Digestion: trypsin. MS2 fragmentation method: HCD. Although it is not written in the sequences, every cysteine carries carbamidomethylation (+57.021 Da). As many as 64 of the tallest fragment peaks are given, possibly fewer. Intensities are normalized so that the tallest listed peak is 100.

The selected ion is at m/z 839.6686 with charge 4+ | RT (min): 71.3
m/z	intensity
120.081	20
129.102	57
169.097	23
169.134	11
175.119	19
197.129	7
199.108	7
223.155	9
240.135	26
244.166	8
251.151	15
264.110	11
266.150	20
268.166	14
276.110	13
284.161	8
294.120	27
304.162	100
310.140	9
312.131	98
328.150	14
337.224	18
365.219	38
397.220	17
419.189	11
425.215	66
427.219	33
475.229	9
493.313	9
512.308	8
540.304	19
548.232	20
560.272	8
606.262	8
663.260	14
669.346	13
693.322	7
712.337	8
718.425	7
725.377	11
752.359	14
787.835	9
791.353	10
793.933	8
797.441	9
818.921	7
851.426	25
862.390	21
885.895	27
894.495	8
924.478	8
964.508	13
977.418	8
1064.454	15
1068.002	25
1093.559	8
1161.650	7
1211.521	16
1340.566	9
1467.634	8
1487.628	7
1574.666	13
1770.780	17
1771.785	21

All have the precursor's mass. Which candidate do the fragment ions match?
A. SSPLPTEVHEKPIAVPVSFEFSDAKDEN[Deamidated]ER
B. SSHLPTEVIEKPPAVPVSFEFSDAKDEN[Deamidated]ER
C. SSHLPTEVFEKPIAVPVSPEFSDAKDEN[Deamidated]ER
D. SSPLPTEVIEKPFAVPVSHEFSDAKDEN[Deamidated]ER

Result: B, SSHLPTEVIEKPPAVPVSFEFSDAKDEN[Deamidated]ER.

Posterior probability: 99%
Fragment assignments:
- 120.081: F immonium
- 169.097: PA internal
- 169.134: VP-CO internal
- 175.119: y1
- 197.129: VP internal
- 199.108: PT internal
- 223.155: HL-CO internal
- 251.151: HL internal
- 266.150: PPA internal
- 268.166: PAV internal
- 284.161: PVS internal
- 294.120: b3-H2O
- 304.162: y2
- 310.140: PTE-H2O internal
- 312.131: b3
- 328.150: PTE internal
- 365.219: PPAV internal
- 397.220: a4
- 419.189: y3
- 425.215: b4
- 427.219: PTEV internal
- 540.304: PTEVI internal
- 548.232: y4
- 560.272: PVSFE internal
- 606.262: y10++
- 663.260: y5
- 669.346: PTEVIE internal
- 712.337: y19+++
- 752.359: b7
- 787.835: y13++
- 791.353: y6
- 851.426: b8
- 862.390: y7
- 885.895: y15++
- 964.508: b9
- 977.418: y8
- 1064.454: y9
- 1068.002: y19++
- 1093.559: b10
- 1211.521: y10
- 1340.566: y11
- 1487.628: y12
- 1574.666: y13
- 1770.780: y15
- 1771.785: y15 M+1